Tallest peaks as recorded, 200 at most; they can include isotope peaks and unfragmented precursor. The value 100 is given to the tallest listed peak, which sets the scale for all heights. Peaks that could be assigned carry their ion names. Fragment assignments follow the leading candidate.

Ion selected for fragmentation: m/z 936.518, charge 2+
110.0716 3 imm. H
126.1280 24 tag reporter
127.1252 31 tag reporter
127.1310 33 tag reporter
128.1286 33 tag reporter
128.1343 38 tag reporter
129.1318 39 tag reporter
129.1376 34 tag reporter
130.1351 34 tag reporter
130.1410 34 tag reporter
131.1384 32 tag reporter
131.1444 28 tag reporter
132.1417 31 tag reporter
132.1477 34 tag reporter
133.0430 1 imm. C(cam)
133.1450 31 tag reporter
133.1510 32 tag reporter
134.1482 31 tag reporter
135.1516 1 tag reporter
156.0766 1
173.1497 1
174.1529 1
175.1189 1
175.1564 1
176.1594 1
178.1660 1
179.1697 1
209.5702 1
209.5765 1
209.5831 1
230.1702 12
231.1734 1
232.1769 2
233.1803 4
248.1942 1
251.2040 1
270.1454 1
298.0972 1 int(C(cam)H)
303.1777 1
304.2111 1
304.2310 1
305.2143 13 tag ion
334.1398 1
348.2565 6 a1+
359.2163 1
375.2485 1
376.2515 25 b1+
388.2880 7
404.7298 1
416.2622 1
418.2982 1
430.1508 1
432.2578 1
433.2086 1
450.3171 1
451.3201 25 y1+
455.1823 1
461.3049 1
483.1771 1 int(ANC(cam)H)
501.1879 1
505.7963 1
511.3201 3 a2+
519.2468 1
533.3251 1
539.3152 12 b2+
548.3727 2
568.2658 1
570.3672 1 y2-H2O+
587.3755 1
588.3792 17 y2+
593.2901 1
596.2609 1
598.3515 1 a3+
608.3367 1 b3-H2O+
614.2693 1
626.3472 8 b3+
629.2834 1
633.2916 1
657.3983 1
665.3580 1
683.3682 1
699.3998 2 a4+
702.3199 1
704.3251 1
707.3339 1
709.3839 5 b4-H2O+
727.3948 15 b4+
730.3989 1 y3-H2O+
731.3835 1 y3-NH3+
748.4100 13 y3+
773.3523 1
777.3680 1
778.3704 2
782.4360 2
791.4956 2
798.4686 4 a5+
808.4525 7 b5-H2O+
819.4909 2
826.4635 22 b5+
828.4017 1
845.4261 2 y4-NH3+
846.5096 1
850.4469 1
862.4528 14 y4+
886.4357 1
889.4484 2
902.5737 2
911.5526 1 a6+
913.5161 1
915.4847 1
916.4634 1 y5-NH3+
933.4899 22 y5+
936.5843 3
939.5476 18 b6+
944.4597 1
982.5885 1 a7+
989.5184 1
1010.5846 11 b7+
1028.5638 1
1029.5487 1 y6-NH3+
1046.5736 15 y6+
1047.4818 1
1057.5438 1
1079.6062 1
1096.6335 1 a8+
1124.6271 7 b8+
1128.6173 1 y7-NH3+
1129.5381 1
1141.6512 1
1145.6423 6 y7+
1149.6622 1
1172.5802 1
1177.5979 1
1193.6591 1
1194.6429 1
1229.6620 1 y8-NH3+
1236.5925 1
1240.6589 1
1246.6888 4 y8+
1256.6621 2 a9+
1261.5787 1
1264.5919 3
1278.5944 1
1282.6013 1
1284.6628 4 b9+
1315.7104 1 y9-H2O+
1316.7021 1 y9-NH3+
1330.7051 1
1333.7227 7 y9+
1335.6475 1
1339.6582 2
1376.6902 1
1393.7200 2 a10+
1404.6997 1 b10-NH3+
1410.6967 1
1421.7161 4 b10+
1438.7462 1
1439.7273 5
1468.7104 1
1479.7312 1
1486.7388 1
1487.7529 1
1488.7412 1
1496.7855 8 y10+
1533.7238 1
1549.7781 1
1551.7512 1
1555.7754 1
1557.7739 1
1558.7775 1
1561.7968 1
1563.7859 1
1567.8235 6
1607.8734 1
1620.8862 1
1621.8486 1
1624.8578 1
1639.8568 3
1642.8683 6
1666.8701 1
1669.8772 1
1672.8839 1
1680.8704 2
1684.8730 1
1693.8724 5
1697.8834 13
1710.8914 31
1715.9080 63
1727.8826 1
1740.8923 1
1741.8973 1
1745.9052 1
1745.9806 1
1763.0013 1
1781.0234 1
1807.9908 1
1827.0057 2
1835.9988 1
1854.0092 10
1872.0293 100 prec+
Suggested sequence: (tmtpro)-AYSTVIANC(cam)HK(tmtpro) - very high, 99%
Molecular formula: C70[13C]14H136N18[15N]4O23S | Theoretical neutral mass: 1871.0220 Da | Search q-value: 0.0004 | Species: Python bivittatus | Measured neutral mass: 1871.021 Da | Stretches of unproven order: none

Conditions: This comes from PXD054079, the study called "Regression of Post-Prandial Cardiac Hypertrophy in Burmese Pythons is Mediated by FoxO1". Biological source: Python bivittatus. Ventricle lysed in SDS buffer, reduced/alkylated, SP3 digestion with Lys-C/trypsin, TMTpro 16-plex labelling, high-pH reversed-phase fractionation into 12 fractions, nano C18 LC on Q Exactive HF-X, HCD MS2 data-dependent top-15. Sample conditions: material: heart ventricle tissue; mixed: pooled feeding timepoints (TMT multiplex). The proteins were cleaved with trypsin. Acquisition was done on Q Exactive HF-X. The software merged each recognised isotope cluster into one peak at charge 1.